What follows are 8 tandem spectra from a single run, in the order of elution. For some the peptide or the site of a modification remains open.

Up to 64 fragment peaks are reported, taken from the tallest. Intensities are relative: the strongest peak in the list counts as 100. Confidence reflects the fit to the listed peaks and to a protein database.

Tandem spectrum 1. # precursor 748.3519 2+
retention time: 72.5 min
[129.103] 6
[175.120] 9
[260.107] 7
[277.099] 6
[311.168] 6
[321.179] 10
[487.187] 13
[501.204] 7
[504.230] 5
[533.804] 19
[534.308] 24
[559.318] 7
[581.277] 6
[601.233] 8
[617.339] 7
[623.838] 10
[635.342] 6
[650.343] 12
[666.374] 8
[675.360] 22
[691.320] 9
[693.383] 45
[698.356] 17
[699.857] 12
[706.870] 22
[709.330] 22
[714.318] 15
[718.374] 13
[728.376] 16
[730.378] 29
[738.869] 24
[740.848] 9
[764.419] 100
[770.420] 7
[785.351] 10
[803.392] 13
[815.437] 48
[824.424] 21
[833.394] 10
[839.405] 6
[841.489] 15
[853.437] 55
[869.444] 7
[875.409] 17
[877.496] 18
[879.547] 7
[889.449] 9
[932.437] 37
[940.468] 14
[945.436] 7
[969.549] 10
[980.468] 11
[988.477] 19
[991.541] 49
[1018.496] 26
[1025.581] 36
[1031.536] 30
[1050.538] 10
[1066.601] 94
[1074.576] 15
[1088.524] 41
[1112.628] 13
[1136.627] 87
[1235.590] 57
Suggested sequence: MQFGVEEDQNGLK as its M+1 isotope - leaning, 80%
Annotation: y_11 = 1235.590; y_10 = 1088.524; y_8 = 932.437; y_7 = 803.392; b_2 = 260.107; y_5 = 559.318; y_1-18 = 129.103

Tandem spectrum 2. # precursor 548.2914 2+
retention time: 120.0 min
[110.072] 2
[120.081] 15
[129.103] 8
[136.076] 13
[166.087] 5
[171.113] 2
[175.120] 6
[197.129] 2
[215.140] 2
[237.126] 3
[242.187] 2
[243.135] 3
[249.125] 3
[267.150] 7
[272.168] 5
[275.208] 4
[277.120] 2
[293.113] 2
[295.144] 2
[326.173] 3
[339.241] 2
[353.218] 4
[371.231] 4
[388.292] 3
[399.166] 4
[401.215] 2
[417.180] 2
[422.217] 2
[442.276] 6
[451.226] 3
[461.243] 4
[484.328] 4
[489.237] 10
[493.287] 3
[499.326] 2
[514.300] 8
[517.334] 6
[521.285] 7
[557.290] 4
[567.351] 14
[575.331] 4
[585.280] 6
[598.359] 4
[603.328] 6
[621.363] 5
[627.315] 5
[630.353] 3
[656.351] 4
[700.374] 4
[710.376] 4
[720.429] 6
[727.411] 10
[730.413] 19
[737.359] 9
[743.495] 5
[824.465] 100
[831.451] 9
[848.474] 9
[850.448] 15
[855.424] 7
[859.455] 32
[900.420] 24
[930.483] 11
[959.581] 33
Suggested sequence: KLEPVYEAF - confident, 99%
Error: +3.1 ppm
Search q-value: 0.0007
Residues the ladder does not order: K1-L2, P4-V5
Annotation: b_7 = 859.455; b_6 = 730.413; F immonium = 120.081; b_5 = 567.351; Y immonium = 136.076; b_8 = 930.483; internal EPVY = 489.237; y_1 = 166.087; b_3 = 371.231; b_3-18 = 353.218; y_2 = 237.126; internal EPV = 326.173; b_2 = 242.187

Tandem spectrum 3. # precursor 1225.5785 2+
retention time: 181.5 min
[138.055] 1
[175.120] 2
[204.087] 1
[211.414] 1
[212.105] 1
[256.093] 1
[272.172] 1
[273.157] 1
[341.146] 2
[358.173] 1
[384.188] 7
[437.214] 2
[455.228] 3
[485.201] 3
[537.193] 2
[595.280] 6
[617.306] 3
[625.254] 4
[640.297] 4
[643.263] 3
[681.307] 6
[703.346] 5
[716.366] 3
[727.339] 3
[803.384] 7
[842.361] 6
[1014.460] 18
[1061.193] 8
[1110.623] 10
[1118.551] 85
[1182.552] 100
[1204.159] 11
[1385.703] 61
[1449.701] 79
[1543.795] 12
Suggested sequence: DSANPSAQAGTPAVPAFWM[Oxidation]NC[Carbamidomethyl]LK as its M+1 isotope - fairly confident, 90%
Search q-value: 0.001
Residues the ladder does not order: D1-P5, S6-A7, Q8-A9, G10-T11, P12-V14, P15-A16, F17-W18, M19-K23
Annotation: y_9 = 1182.552; y_9-64 = 1118.551; y_12 = 1449.701; y_12-64 = 1385.703; y_7 = 1014.460; internal PSAQ = 384.188; y_6-64 = 803.384; y_5 = 681.307; b_9 = 842.361; b_7-18 = 625.254; b_7 = 643.263; internal PSAQA = 455.228; y_5-64 = 617.306; b_5 = 485.201; b_3-18 = 256.093; internal SAQA = 358.173; internal NP = 212.105

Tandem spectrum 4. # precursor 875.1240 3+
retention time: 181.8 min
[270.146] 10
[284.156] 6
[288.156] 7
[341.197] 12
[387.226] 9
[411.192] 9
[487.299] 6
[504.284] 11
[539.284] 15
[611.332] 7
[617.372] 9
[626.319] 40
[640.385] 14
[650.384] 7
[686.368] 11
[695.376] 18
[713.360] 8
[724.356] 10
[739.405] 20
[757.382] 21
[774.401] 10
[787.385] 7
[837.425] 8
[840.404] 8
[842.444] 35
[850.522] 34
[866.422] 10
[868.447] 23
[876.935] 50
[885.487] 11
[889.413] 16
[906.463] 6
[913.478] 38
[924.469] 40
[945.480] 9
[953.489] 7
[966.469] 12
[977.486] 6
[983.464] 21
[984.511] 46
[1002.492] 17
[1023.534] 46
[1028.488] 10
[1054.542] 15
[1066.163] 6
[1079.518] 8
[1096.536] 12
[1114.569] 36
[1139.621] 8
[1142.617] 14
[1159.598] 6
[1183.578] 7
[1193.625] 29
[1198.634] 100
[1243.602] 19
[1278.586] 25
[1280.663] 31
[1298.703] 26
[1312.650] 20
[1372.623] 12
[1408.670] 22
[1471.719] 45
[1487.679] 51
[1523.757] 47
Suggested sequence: SSLVIEVKPADAETSLDEISKLC[Trioxidation]K - doubtful, 35%
Annotation: y_5 = 626.319; b_12-17 = 1193.625; y_7 = 868.447; y_8 = 983.464; y_6 = 739.405; y_4 = 539.284; y_9 = 1096.536; b_10-17^2 = 504.284; y_4^2 = 270.146; b_4 = 387.226; y_3 = 411.192; y_9-17 = 1079.518; b_11 = 1139.621; y_10 = 1183.578; b_6-18 = 611.332; b_3 = 288.156; y_21-18^2 = 1159.598

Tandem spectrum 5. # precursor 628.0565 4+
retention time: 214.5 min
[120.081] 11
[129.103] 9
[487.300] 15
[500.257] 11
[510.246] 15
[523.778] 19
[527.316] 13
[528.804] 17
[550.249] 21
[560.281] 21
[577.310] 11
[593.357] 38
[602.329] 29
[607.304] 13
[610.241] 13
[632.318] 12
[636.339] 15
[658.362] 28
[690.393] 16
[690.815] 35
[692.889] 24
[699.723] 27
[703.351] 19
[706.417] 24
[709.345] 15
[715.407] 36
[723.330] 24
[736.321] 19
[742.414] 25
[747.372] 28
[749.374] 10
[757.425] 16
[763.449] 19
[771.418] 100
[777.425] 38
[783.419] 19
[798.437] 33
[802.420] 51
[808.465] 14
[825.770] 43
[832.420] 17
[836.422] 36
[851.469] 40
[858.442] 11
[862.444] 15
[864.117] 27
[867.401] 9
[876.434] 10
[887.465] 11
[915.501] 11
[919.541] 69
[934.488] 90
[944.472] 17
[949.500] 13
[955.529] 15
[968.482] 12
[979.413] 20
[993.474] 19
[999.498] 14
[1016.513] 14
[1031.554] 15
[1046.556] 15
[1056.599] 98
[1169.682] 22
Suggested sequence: GIDKLMVEELDGTKNEWGWC[Carbamidomethyl]K as its M+1 isotope - fairly confident, 90%
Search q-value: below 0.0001
Residues the ladder does not order: G1-L5, E8-L10, D11-K14, N15-E16, G18-K21
Annotation: y_11^2 = 690.815; b_6 = 658.362; y_4 = 550.249; y_7 = 979.413; y_5 = 736.321; b_7 = 757.425; b_18-18^2 = 999.498; b_5 = 527.316; y_1-18 = 129.103

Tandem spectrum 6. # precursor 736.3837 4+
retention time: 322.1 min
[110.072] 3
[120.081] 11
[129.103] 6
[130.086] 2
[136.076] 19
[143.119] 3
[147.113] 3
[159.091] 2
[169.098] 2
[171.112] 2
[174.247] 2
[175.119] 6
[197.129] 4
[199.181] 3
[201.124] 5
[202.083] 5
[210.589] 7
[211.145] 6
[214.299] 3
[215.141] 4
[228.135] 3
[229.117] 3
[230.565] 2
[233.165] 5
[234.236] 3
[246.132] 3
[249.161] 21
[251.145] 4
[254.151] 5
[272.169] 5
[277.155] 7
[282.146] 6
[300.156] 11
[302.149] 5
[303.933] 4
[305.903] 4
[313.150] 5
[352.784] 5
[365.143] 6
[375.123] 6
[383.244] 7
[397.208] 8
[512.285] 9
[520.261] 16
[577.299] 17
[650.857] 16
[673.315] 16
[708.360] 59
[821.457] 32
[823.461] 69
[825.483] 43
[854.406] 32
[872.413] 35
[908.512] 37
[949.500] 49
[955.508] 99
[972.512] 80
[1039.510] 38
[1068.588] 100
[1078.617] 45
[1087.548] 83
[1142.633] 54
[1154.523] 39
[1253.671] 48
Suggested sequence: IYSNVPREEINDQLQAVM[Oxidation]SLLEHVK as its M+1 isotope - leaning, 65%; or IYSNVPREEIN[Deamidated]DQLQAVM[Oxidation]SLLEHVK - doubtful, 15%
Annotation, assuming the first: y_8-17 = 955.508; y_8 = 972.512; y_10 = 1142.633; y_11-17 = 1253.671; y_7 = 825.483; a_2 = 249.161; Y immonium = 136.076; b_5 = 577.299; y_4 = 512.285; y_3 = 383.244; b_2 = 277.155; y_1-18 = 129.103; y_1 = 147.113; H immonium = 110.072; y_1-17 = 130.086

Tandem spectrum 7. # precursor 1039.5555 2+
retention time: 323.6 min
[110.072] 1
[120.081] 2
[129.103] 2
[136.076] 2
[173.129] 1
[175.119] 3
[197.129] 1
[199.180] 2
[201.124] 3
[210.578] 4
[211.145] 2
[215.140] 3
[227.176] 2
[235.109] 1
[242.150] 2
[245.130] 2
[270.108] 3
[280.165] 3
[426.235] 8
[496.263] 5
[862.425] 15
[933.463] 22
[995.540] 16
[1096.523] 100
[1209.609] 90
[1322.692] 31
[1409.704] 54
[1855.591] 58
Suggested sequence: ELPSLQSLIYASTGLAEER as its M+1 isotope - fairly confident, 90%
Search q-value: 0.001
Residues the ladder does not order: E1-S7, S12-E18
Annotation: y_10 = 1096.523; y_11 = 1209.609; y_12 = 1322.692; y_9 = 933.463; y_8 = 862.425; internal PSLQ = 426.235; y_1 = 175.119; internal SL = 201.124; a_2 = 215.140; internal LI = 227.176; internal LQ = 242.150; internal LP = 211.145; internal LI-28 = 199.180; Y immonium = 136.076; internal YA = 235.109; internal SL-28 = 173.129

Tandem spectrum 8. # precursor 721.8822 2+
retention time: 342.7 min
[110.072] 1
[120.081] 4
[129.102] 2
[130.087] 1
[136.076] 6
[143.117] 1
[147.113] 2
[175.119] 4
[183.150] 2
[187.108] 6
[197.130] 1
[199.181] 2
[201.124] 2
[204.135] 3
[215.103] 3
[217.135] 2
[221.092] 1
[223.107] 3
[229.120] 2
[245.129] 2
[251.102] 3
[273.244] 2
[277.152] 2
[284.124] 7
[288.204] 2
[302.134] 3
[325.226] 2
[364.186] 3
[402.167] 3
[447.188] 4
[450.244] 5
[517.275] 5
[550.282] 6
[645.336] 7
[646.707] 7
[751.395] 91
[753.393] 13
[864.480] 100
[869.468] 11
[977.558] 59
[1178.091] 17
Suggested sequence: DVSYLIGMLFQR as its M+1 isotope - confident, 99%
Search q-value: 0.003
Residues the ladder does not order: D1-V2, G7-L9, F10-Q11
Annotation: y_7 = 864.480; y_6 = 751.395; y_8 = 977.558; b_3-18 = 284.124; Y immonium = 136.076; a_2 = 187.108; y_3 = 450.244; y_1 = 175.119; F immonium = 120.081; b_4-18 = 447.188; b_2 = 215.103; internal SY = 251.102; internal SY-28 = 223.107; b_3 = 302.134; internal SYL = 364.186

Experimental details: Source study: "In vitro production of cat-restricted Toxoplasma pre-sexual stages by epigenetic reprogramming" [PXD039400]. Species listed for the study: Homo sapiens and Toxoplasma gondii RH. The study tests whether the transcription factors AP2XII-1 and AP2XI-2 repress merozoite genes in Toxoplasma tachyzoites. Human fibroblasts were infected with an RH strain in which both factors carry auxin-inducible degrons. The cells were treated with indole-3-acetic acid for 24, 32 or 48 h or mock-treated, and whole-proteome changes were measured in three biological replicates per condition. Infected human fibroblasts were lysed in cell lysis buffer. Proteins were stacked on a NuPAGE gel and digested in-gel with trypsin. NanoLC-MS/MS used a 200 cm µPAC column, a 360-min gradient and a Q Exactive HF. Protease used: trypsin. The data come from Q Exactive HF.